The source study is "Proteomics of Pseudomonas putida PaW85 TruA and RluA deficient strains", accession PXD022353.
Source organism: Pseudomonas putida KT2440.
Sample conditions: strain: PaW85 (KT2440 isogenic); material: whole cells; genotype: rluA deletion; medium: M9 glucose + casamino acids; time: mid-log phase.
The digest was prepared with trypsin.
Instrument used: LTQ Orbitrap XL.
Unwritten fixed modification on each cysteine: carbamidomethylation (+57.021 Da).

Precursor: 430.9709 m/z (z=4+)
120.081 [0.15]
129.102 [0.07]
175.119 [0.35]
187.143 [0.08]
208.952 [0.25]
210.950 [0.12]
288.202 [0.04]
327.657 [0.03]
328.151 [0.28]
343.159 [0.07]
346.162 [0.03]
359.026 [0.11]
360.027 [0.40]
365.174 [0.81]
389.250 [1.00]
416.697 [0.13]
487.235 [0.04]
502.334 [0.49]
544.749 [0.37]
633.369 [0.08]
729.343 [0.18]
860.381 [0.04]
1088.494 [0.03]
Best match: HAHPTQGMLDMLTIR
Confidence in the match: 0.99
Chemical formula: C73H121N23O21S2; Calculated monoisotopic mass: 1719.8549 Da; Precursor error: -0.2 ppm; Backbone bonds with an ion: 9 of 14; Protein match: Aspartate carbamoyltransferase catalytic subunit (pyrB, Q88D30); Neutral mass: 1719.854 Da
Marked peaks: 389.250 (y3) | 365.174 (b7++) | 502.334 (y4) | 544.749 (b10++) | 175.119 (y1) | 328.151 (b3-H2O) | 729.343 (b7) | 633.369 (y5) | 288.202 (y2) | 487.235 (b9++) | 860.381 (b8) | 346.162 (b3) | 1088.494 (b10) | 327.657 (b6-H2O++)